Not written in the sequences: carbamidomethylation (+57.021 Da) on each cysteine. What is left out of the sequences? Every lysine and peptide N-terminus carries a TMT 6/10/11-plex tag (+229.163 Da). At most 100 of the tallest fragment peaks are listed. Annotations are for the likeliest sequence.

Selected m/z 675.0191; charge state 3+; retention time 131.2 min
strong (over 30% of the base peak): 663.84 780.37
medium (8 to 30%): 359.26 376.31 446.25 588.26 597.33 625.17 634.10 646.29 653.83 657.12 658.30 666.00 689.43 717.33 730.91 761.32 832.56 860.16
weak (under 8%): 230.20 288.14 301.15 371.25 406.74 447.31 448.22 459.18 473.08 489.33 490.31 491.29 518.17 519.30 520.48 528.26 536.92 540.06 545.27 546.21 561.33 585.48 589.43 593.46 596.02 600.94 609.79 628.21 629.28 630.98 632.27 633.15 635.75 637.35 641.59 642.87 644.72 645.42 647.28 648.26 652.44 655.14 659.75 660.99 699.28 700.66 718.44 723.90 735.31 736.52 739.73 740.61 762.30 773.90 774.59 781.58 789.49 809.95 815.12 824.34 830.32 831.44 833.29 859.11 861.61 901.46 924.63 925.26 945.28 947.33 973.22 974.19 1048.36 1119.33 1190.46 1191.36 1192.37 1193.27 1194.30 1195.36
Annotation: 288.14 -> y2, 359.26 -> y3, 446.25 -> y4, 447.31 -> y4 isotope, 545.27 -> y5, 546.21 -> y5 isotope, 561.33 -> b3, 588.26 -> b9-H2O 2+, 597.33 -> b9 2+, 646.29 -> y6, 647.28 -> y6 isotope, 648.26 -> b4, 653.83 -> b10 2+, 689.43 -> b11 2+, 717.33 -> y7, 718.44 -> y7 isotope, 730.91 -> b12-H2O 2+, 735.31 -> b5, 780.37 -> b13-H2O 2+, 947.33 -> b7
Likeliest peptide: IM(ox)ASSPDMDLATVSALR
ID confidence: 0.99
Alternatives: none
Elemental formula: C82[13C]4H148N21[15N]O29S2
Calculated mass: 2022.0329 Da
Explained intensity: 31%
Cleavages seen: 11 of 16
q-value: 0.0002
Protein match: Pyrroline-5-carboxylate reductase 1, mitochondrial (PYCR1, P32322)
Residues: 30-46
Organism: Homo sapiens
Measured neutral mass: 2022.035 Da
Residues the ladder does not order: I1-A3, P6-D7, M8-D9, L16-R17

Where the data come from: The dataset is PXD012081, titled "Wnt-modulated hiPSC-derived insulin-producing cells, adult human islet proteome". The material is from Homo sapiens. Sample conditions: run type: fraction series; material: hiPSC-derived pancreatic endocrine cells and adult pancreatic islets (mixed in TMT pool); extract: basic pH reversed-phase peptide fraction. The peptides come from proteins digested with trypsin. How were the spectra acquired? On Orbitrap Fusion, using CID. The fragment scans are low resolution (about ±0.5 m/z).